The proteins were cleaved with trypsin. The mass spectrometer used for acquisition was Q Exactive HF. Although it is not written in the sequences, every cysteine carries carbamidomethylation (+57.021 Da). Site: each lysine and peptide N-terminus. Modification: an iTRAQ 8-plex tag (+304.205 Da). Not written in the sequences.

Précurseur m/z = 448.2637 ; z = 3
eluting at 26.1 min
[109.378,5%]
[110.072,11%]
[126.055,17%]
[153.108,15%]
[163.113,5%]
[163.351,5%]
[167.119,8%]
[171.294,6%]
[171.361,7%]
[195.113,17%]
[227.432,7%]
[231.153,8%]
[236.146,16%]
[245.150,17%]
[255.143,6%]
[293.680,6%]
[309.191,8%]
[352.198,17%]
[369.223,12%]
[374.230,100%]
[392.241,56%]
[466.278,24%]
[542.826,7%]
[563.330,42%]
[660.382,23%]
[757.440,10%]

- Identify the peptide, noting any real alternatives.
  {"SPPPPPPPPR": "99%"}

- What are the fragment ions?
  b1 (392.241) | y5 (563.330) | y4 (466.278) | y6 (660.382) | internal-PP (195.113) | y3-NH3 (352.198) | y3 (369.223) | y7 (757.440) | internal-PP-CO (167.119) | y2-NH3 (255.143)

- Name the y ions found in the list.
  y3, y4, y5, y6 and y7.

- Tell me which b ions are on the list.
  b1.

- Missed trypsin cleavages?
  There are none.